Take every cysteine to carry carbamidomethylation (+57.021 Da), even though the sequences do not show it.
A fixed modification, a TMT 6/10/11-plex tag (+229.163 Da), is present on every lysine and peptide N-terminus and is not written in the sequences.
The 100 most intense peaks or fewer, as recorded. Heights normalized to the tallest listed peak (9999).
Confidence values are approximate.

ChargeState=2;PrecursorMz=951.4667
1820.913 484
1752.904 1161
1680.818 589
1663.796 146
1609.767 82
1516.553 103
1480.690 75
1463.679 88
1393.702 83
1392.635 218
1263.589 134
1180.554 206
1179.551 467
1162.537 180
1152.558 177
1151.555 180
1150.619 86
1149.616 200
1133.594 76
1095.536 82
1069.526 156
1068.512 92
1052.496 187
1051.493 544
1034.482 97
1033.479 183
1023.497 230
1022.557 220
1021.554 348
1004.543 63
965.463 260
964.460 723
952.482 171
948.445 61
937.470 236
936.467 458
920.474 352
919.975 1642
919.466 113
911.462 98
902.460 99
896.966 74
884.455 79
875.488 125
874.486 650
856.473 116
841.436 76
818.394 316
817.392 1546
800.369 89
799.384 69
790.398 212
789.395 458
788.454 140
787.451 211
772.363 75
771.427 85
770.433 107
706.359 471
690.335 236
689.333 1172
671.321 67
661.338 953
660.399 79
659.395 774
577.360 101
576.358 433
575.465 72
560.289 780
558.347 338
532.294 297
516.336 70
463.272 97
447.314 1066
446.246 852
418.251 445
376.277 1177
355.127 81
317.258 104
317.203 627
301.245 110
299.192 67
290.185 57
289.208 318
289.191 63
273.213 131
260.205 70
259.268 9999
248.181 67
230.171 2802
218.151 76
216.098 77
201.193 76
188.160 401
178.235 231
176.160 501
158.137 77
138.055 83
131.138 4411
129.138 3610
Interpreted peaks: 376.277 [y1], 447.314 [y2], 576.358 [y3], 317.203 [b1], 446.246 [b2], 560.289 [b3], 689.333 [b4], 817.392 [b5], 964.460 [b6], 1051.493 [b7], 1179.551 [b8], 558.347 [y3-H2O], 659.395 [y4-CH4SO], 706.359 [y4-NH3], 787.451 [y5-CH4SO], 874.486 [y6-CH4SO], 1021.554 [y7-CH4SO], 1149.616 [y8-CH4SO], 671.321 [b4-H2O], 799.384 [b5-H2O], 800.369 [b5-NH3], 1033.479 [b7-H2O], 289.208 [a1], 418.251 [a2], 532.294 [a3], 661.338 [a4], 789.395 [a5], 936.467 [a6], 1023.497 [a7], 1151.555 [a8], 230.171 [whole tag], 129.138 [reporter ion], 131.138 [reporter ion], 577.360 [y3 13C], 660.399 [y4-CH4SO 13C], 690.335 [b4 13C], 788.454 [y5-CH4SO 13C], 790.398 [a5 13C], 818.394 [b5 13C], 875.488 [y6-CH4SO 13C], 937.470 [a6 13C], 965.463 [b6 13C], 1022.557 [y7-CH4SO 13C], 1034.482 [b7-H2O 13C], 1052.496 [b7 13C], 1150.619 [y8-CH4SO 13C], 1152.558 [a8 13C], 1180.554 [b8 13C]
Hits:
1. SENEQFSQM(+15.99)EAK, 99%
Modifications: oxidation on M9
Molecular formula: C74[13C]8H130N18[15N]2O29S
Calculated mass: 1900.9242 Da
Matched intensity: 60%
Bond coverage: 11 of 11
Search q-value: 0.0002
From protein: Uncharacterized protein YutG (yutG, O32124)
Precursor neutral mass: 1900.919 Da
Stretches of unproven order: none

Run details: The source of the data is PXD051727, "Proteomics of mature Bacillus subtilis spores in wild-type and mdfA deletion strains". The biological material was derived from Bacillus subtilis PY79. The proteins underwent trypsin digestion. Spectra were acquired on Orbitrap Fusion.